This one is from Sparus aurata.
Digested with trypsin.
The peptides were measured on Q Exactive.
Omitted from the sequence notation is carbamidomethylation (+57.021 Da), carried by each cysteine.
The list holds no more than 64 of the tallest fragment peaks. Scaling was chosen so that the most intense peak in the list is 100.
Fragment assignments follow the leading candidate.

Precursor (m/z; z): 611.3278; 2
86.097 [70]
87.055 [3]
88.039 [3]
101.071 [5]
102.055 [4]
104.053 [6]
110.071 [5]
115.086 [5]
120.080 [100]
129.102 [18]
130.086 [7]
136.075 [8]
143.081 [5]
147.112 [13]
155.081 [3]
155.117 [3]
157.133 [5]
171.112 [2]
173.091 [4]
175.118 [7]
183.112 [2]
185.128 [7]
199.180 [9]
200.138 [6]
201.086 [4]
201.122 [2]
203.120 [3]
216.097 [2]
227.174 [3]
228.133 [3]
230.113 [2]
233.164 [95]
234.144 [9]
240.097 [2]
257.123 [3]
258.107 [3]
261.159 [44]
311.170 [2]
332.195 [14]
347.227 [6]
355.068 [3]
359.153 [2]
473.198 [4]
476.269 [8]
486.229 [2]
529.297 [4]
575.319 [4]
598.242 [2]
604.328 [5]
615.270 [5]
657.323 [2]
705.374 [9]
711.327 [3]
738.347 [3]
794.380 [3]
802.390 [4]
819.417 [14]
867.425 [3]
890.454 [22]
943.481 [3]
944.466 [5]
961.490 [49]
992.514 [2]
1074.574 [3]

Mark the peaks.
Imm-F (120.080) | a2 (233.164) | Imm-L/I (86.097) | y9 (961.490) | b2 (261.159) | y8 (890.454) | y1-H2O (129.102) | y7 (819.417) | b3 (332.195) | y1 (147.112) | y2 (234.144) | y6 (705.374) | y4 (476.269) | y1-NH3 (130.086) | int LA (185.128) | y3 (347.227) | Imm-Q (101.071) | int AA-CO (115.086) | int LA-CO (157.133) | y5 (604.328) | y9-NH3 (944.466) | int AA (143.081) | Imm-E (102.055) | int NTQE (473.198) | y7-NH3 (802.390) | y9-H2O (943.481) | Imm-N (87.055) | int QE (258.107) | y10 (1074.574) | int AAN (257.123) | int NT (216.097) | int TQ (230.113) | int LS-H2O (183.112) | int LS (201.122) | int TQE (359.153) | int QE-H2O (240.097)

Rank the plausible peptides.
FLAANTQELSK
ID confidence: 0.99